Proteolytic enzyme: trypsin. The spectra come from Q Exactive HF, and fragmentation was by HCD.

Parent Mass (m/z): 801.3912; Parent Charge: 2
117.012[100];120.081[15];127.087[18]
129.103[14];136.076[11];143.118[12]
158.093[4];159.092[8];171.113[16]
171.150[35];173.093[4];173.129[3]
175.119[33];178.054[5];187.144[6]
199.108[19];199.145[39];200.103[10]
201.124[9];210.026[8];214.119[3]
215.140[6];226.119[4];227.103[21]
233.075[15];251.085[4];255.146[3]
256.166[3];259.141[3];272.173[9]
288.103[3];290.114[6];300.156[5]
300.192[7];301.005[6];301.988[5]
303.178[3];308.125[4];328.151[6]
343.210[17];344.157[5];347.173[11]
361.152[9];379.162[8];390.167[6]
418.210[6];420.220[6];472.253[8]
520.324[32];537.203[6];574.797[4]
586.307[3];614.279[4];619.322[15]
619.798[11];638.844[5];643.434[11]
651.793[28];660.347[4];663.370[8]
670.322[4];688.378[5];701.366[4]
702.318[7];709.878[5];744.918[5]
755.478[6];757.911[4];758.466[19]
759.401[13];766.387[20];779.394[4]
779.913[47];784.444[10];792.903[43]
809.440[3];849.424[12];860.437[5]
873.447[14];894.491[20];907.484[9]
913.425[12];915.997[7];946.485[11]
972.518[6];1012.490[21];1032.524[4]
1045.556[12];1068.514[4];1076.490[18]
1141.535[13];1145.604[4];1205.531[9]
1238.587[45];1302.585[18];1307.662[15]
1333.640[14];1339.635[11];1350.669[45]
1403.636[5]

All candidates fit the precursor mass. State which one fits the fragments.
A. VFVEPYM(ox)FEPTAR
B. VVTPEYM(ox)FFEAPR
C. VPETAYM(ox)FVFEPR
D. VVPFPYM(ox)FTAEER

Answer: B
The b and y ions that match come to 1 for A, 15 for B, 2 for C and 4 for D.

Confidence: confident
Peak identities: 120.081 Imm-F; 136.076 Imm-Y; 158.093 y(1)-NH3; 171.150 a(2); 175.119 y(1); 199.145 b(2); 255.146 y(2)-NH3; 272.173 y(2); 300.192 b(3); 328.151 TPE internal; 343.210 y(3); 390.167 PEY internal; 472.253 y(4); 537.203 PEYM(ox) internal; 619.322 y(5); 619.798 y(10)-CH4SO^2+; 651.793 y(10)^2+; 670.322 y(11)-CH4SO^2+; 702.318 y(11)^2+; 766.387 y(6); 849.424 y(7)-CH4SO; 913.425 y(7); 1012.490 y(8)-CH4SO; 1076.490 y(8); 1141.535 y(9)-CH4SO; 1205.531 y(9); 1238.587 y(10)-CH4SO; 1302.585 y(10); 1339.635 y(11)-CH4SO; 1403.636 y(11)